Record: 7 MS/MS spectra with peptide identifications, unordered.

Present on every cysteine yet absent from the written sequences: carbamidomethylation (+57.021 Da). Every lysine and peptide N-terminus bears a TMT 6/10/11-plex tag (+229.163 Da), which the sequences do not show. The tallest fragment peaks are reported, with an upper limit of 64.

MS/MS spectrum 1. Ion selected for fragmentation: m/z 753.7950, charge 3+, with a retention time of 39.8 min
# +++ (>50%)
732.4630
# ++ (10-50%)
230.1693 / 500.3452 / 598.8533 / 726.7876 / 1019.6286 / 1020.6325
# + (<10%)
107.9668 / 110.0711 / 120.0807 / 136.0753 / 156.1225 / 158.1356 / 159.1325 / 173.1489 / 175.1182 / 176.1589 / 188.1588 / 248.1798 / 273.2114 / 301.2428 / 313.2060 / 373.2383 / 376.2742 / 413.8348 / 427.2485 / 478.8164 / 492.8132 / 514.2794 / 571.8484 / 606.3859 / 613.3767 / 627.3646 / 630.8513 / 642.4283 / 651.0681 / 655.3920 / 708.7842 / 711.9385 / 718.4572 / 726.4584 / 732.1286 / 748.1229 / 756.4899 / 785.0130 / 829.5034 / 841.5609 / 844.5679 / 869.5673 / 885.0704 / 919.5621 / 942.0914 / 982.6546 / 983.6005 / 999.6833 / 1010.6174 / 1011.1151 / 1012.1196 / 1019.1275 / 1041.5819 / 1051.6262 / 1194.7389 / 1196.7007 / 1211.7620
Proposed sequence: M[Oxidation]NSIKPDLIQLRK (prob. 99%)
Mass error: -5.4 ppm
Intensity explained: 57%
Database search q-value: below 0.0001
Precursor neutral mass: 2258.363 Da
Labelled peaks: cleaved tag 230.1693, y(1) 376.2742, b(2)-CH4SO 427.2485, y(6)²⁺ 500.3452, b(3)-CH4SO 514.2794, y(8)²⁺ 606.3859, b(4)-CH4SO 627.3646, b(7)²⁺ 630.8513, p-CH4SO³⁺ 732.4630, p-NH3³⁺ 748.1229, y(4)-NH3 756.4899, y(9)²⁺ 785.0130, y(10)²⁺ 841.5609, y(5)-NH3 869.5673, y(11)²⁺ 885.0704, y(12)²⁺ 942.0914, y(6)-NH3 982.6546, y(6) 999.6833, y(8)-NH3 1194.7389, b(7)-CH4SO 1196.7007, y(8) 1211.7620

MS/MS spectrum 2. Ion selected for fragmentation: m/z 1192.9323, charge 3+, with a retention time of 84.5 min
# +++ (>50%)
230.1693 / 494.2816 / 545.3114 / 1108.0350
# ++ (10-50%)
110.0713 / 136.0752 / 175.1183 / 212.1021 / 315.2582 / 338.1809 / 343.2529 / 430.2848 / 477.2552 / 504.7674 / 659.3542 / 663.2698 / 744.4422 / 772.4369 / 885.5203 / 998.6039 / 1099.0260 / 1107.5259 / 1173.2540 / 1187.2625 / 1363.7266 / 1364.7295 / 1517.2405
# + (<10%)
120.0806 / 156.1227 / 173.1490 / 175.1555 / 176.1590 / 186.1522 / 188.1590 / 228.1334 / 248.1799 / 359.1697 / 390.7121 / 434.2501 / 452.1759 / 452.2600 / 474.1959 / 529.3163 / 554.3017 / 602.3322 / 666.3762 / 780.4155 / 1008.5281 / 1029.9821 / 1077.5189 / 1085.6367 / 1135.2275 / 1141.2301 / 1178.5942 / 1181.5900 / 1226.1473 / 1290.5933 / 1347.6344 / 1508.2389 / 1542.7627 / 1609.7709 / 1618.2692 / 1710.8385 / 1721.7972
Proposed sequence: LSDGGLLLSYDGSSYTTYMKEEVDRYR (prob. 99%)
Mass error: -3.0 ppm
Intensity explained: 63%
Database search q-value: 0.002
Protein match: Acetyl-CoA carboxylase 1 (Acaca, Q5SWU9)
Taxon: Mus musculus
Precursor neutral mass: 3575.775 Da
Labelled peaks: immonium Y 136.0752, y(1) 175.1183, GGL internal 228.1334, cleaved tag 230.1693, a(1) 315.2582, y(2) 338.1809, b(1) 343.2529, b(2) 430.2848, y(3)-NH3 477.2552, y(3) 494.2816, b(3) 545.3114, b(4) 602.3322, b(5) 659.3542, a(6) 744.4422, b(6) 772.4369, b(7) 885.5203, b(8) 998.6039, b(9) 1085.6367, y(16)-NH3²⁺ 1099.0260, y(16)²⁺ 1107.5259, p-NH3³⁺ 1187.2625, b(11) 1363.7266, b(11)+i 1364.7295, y(24)-NH3²⁺ 1508.2389

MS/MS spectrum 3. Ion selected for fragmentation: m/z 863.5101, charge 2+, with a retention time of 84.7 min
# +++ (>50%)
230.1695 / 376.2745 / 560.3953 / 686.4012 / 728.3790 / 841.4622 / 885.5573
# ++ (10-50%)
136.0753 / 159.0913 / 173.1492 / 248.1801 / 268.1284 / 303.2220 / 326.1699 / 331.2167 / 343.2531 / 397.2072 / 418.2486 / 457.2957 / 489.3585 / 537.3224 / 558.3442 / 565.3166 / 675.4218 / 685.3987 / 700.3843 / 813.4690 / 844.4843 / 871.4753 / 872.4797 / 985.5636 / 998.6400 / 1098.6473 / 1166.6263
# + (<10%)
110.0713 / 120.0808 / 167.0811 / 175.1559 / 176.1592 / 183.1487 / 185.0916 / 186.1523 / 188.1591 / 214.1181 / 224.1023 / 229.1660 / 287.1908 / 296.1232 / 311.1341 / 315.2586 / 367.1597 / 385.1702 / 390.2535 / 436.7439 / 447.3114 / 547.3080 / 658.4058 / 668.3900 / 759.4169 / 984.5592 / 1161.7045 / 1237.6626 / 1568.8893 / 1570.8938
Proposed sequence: TSFYLPLDAIK (prob. 99%)
Mass error: -3.6 ppm
Intensity explained: 60%
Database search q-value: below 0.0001
Protein match: Ras association domain-containing protein 5 (Rassf5, Q5EBH1)
Taxon: Mus musculus
Precursor neutral mass: 1725.006 Da
Labelled peaks: immonium F 120.0808, immonium Y 136.0753, cleaved tag 230.1695, a(1) 303.2220, PLD internal 326.1699, b(1) 331.2167, y(1) 376.2745, a(2) 390.2535, PLDA internal 397.2072, b(2) 418.2486, y(2) 489.3585, a(3) 537.3224, b(3)-H2O 547.3080, y(3) 560.3953, b(3) 565.3166, y(4) 675.4218, a(4) 700.3843, b(4) 728.3790, a(5) 813.4690, b(5) 841.4622, y(6) 885.5573, y(7) 998.6400, y(8) 1161.7045, b(8) 1166.6263, b(9) 1237.6626

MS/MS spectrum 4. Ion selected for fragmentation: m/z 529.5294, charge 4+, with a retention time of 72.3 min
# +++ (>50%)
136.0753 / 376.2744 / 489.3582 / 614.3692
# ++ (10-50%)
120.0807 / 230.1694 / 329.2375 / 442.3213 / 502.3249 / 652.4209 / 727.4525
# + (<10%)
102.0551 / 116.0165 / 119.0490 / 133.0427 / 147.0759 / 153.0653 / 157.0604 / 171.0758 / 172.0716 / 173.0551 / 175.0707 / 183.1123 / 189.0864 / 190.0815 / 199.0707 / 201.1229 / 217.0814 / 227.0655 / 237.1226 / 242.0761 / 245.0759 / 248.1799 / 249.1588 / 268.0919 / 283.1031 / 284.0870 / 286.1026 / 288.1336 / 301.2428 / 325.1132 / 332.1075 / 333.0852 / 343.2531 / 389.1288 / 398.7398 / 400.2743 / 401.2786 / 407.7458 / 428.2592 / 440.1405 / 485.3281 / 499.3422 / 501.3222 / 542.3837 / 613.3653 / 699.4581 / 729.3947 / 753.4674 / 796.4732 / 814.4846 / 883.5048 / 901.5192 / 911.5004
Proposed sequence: VLGDLSSEDGCTYLK (prob. 99%)
Mass error: -4.1 ppm
Intensity explained: 82%
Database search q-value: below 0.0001
Protein match: Methylcrotonoyl-CoA carboxylase subunit alpha, mitochondrial (Mccc1, Q99MR8)
Taxon: Mus musculus
Precursor neutral mass: 2114.088 Da
Labelled peaks: immonium E 102.0551, immonium C(cam) 133.0427, immonium Y 136.0753, SS-CO internal 147.0759, SS-H2O internal 157.0604, GD internal 173.0551, SS internal 175.0707, LS-H2O internal 183.1123, SE-CO internal 189.0864, SE-H2O internal 199.0707, LS internal 201.1229, SE internal 217.0814, ED-H2O internal 227.0655, cleaved tag 230.1694, ED internal 245.0759, a(1) 301.2428, b(1) 329.2375, SED internal 332.1075, DGC internal 333.0852, y(1) 376.2744, SEDG internal 389.1288, b(2) 442.3213, y(2) 489.3582, b(3) 499.3422, b(4) 614.3692, y(3) 652.4209, a(5) 699.4581, b(5) 727.4525, y(4) 753.4674, b(6)-H2O 796.4732, b(6) 814.4846, b(7)-H2O 883.5048, b(7) 901.5192

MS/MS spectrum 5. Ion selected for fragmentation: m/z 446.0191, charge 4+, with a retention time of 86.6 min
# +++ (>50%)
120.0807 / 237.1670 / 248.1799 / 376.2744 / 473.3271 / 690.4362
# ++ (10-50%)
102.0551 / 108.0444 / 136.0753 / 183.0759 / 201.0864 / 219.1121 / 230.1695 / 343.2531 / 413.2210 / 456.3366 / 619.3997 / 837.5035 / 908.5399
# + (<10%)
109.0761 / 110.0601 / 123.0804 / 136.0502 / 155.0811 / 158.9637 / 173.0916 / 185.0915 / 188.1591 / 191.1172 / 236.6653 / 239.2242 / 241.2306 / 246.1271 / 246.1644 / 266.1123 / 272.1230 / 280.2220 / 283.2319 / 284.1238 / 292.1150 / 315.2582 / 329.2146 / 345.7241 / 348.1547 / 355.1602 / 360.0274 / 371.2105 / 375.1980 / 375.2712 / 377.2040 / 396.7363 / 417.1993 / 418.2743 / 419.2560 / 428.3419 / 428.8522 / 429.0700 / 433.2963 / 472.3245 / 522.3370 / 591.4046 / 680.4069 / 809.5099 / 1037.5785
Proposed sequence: LLYAFAEATVPK (prob. 99%)
Mass error: -3.8 ppm
Intensity explained: 71%
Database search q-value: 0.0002
Protein match: Propionyl-CoA carboxylase beta chain, mitochondrial (Pccb, Q99MN9)
Taxon: Mus musculus
Precursor neutral mass: 1780.047 Da
Labelled peaks: immonium E 102.0551, immonium F 120.0807, immonium Y 136.0753, AT-H2O internal 155.0811, AT internal 173.0916, AE-H2O internal 183.0759, AF-CO internal 191.1172, AE internal 201.0864, AF internal 219.1121, cleaved tag 230.1695, y(2)²⁺ 237.1670, AEA internal 272.1230, a(1) 315.2582, b(1) 343.2531, FAE internal 348.1547, y(1) 376.2744, a(2) 428.3419, b(2) 456.3366, y(2) 473.3271, a(3) 591.4046, b(3) 619.3997, b(4) 690.4362, a(5) 809.5099, b(5) 837.5035, b(6) 908.5399, b(7) 1037.5785

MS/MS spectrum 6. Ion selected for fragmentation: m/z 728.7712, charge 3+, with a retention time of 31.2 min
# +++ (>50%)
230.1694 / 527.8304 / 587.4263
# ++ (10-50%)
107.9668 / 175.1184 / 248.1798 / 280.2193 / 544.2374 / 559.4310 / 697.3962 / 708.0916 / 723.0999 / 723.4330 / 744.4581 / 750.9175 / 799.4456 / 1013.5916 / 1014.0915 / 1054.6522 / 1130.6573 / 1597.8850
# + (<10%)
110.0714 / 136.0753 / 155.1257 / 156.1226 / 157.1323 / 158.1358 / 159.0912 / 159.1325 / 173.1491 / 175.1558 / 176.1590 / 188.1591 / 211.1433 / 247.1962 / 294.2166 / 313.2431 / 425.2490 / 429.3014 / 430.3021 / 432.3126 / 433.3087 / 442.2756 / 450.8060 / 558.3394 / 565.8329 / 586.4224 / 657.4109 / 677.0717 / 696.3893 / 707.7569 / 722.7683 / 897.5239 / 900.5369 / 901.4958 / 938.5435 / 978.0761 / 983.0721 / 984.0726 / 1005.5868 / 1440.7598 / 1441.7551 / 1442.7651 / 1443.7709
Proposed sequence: KPPFSDKPSAPLGR (prob. 90%)
Mass error: -5.4 ppm
Intensity explained: 59%
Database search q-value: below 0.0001
Precursor neutral mass: 2183.292 Da
Labelled peaks: y(1) 175.1184, PL internal 211.1433, cleaved tag 230.1694, b(1)²⁺ 294.2166, y(4)-NH3 425.2490, y(4) 442.2756, y(8)²⁺ 527.8304, PPFSD internal 544.2374, a(1) 559.4310, b(6)²⁺ 565.8329, b(1) 587.4263, y(7) 697.3962, p-H2O³⁺ 722.7683, p-NH3³⁺ 723.0999, p-NH3³⁺+i 723.4330, b(7)²⁺ 744.4581, y(12)²⁺ 750.9175, y(13)²⁺ 799.4456, PPFSDK internal 901.4958, y(8) 1054.6522, b(6) 1130.6573, y(13) 1597.8850

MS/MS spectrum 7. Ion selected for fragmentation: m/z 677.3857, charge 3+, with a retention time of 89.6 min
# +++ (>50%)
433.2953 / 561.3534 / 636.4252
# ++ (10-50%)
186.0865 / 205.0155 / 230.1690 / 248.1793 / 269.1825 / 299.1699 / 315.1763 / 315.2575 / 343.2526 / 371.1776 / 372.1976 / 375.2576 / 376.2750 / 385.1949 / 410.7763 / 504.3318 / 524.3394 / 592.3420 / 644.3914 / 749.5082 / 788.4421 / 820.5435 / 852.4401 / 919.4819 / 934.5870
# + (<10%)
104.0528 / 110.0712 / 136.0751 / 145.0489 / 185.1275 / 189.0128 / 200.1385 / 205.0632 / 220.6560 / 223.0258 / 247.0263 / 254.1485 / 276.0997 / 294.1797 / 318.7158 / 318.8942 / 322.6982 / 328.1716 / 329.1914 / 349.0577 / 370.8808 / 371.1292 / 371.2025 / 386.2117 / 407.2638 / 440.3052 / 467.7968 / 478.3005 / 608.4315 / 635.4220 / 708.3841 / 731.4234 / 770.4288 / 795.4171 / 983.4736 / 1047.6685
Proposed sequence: LPPVLANLMGSM[Oxidation]GAGK (prob. 99%)
Mass error: -5.8 ppm
Intensity explained: 63%
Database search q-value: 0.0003
Protein match: Serine/threonine-protein phosphatase 1 regulatory subunit 10 (Ppp1r10, Q80W00)
Taxon: Mus musculus
Precursor neutral mass: 2029.135 Da
Labelled peaks: immonium M 104.0528, LA internal 185.1275, AN internal 186.0865, M[Oxidation]G internal 205.0632, cleaved tag 230.1690, MGS internal 276.0997, PPV internal 294.1797, LAN internal 299.1699, a(1) 315.2575, b(1) 343.2526, y(1) 376.2750, PPVL internal 407.2638, y(2) 433.2953, b(2) 440.3052, PPVLA internal 478.3005, y(3) 504.3318, y(4) 561.3534, PPVLAN internal 592.3420, a(4) 608.4315, b(4) 636.4252, y(5)-CH4SO 644.3914, y(5) 708.3841, y(6)-CH4SO 731.4234, b(5) 749.5082, y(7)-CH4SO 788.4421, y(6) 795.4171, b(6) 820.5435, y(7) 852.4401, y(8)-CH4SO 919.4819, b(7) 934.5870, y(8) 983.4736, b(8) 1047.6685

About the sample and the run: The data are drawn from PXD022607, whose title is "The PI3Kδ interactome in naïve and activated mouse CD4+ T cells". The sample originates from Mus musculus. Recorded for this sample: material: CD4+ T cell blasts; extract: streptavidin affinity purification; mixed: p110δ-AviTag vs control pull-down, unstimulated vs TCR-stimulated. Proteins were proteolysed with trypsin. Acquisition details: instrument Q Exactive Plus, fragmentation HCD.